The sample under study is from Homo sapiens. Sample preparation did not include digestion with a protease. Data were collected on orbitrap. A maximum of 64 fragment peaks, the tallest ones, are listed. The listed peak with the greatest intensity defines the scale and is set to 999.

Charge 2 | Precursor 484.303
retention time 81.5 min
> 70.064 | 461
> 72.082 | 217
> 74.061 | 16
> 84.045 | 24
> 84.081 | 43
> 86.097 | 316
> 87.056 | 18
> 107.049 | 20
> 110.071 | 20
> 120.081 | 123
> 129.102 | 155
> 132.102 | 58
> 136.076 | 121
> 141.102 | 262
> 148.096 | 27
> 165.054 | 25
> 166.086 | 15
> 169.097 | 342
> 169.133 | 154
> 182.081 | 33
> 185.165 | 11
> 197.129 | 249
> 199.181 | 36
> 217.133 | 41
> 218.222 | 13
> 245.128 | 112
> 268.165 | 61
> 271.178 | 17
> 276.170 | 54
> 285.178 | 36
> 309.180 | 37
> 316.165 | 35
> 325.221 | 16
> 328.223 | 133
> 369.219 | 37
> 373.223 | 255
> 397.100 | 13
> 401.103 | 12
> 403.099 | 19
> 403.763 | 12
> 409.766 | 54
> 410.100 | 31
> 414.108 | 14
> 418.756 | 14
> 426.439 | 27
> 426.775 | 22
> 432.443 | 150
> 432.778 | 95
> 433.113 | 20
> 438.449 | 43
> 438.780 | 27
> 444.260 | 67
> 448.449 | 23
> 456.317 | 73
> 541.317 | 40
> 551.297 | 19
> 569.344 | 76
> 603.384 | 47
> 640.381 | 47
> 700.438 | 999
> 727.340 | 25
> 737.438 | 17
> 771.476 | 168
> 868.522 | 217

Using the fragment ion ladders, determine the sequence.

The precursor at m/z 484.303, charge 2+, has a neutral mass of 966.591 Da.

The y ladder begins at 19.018 (water plus a proton) and is read from the C-terminus:
y1 132.102: +113.084 = L/I
y3 328.223: +196.121 = tentatively P + V, order unknown
y4 456.317: +128.094 = K
y5 603.384: +147.067 = F
y6 700.438: +97.054 = P
y7 771.476: +71.038 = A
y8 868.522: +97.046 = P
Gap between the last y ion and the whole peptide (MH+): 99.08 = V

b series, read from the N-terminus, starting from a proton (1.007):
b2 197.129: +196.122 = tentatively P + V, order unknown
b3 268.165: +71.036 = A
b(n) 640.381: +372.216 = residues not identified by this step
b(n) 737.438: +97.057 = P
Between the last b ion and the whole peptide (MH+ - H2O): 212.15 = tentatively L/I + V, order unknown

The complement of y 132.102 lies 99.07 from b 737.438: V

Peptide matched to the spectrum: VPAPFKPVI, computed mass 966.590 Da. These steps cannot tell L from I.

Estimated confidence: 99%
Marked peaks:
- Imm-P, 70.064
- Imm-V, 72.082
- Imm-K-NH3, 84.081
- Imm-L/I, 86.097
- Imm-F, 120.081
- y1, 132.102
- internal PA-CO, 141.102
- internal PA, 169.097
- a2, 169.133
- b2, 197.129
- internal PF-CO, 217.133
- internal PF, 245.128
- b3, 268.165
- internal FK, 276.170
- internal APF, 316.165
- internal KPV, 325.221
- y3, 328.223
- b7++, 369.219
- internal PFK, 373.223
- b8++, 418.756
- internal APFK, 444.260
- y4, 456.317
- internal PFKPV, 569.344
- y5, 603.384
- b6, 640.381
- y6, 700.438
- b7, 737.438
- y7, 771.476
- y8, 868.522